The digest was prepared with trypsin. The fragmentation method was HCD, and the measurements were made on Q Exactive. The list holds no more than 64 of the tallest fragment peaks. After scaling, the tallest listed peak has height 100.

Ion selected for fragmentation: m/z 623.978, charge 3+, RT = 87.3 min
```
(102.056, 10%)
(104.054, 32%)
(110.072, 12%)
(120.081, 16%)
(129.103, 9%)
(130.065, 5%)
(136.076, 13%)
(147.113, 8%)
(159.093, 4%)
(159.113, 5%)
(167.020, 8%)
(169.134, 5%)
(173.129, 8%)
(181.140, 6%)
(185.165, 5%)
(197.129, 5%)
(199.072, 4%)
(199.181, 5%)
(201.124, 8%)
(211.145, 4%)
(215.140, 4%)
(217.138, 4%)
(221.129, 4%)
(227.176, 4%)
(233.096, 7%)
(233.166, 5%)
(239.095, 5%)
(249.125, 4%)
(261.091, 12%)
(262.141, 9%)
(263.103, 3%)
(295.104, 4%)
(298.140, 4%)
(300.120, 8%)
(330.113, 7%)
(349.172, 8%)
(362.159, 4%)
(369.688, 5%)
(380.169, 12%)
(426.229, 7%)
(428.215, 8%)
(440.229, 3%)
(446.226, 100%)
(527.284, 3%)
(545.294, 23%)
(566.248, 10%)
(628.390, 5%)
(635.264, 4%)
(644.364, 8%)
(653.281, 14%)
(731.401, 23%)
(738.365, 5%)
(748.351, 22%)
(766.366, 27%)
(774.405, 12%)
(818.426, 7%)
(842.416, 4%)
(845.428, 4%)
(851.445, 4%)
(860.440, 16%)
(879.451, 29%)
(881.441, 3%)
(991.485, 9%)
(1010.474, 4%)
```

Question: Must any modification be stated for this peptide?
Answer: No, none to report.

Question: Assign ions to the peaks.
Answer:
m/z 147.113: y1
m/z 262.141: y2
m/z 349.172: y3
m/z 446.226: y4
m/z 545.294: y5
m/z 644.364: y6
m/z 731.401: y7
m/z 860.440: y8
m/z 991.485: y9
m/z 380.169: b3
m/z 566.248: b4
m/z 653.281: b5
m/z 766.366: b6
m/z 879.451: b7
m/z 440.229: b7^2+
m/z 129.103: y1-H2O
m/z 428.215: y4-H2O
m/z 527.284: y5-H2O
m/z 362.159: b3-H2O
m/z 635.264: b5-H2O
m/z 748.351: b6-H2O
m/z 169.134: internal VP-CO
m/z 173.129: internal SL-CO
m/z 197.129: internal VP
m/z 199.181: internal LI-CO
m/z 201.124: internal SL
m/z 227.176: internal LI
m/z 233.096: internal ME-CO
m/z 261.091: internal ME
m/z 300.120: internal PSD
m/z 102.056: immonium E
m/z 104.054: immonium M
m/z 110.072: immonium H
m/z 159.093: immonium W

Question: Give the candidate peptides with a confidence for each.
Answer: NQHWSLIMESVVPSDK 99%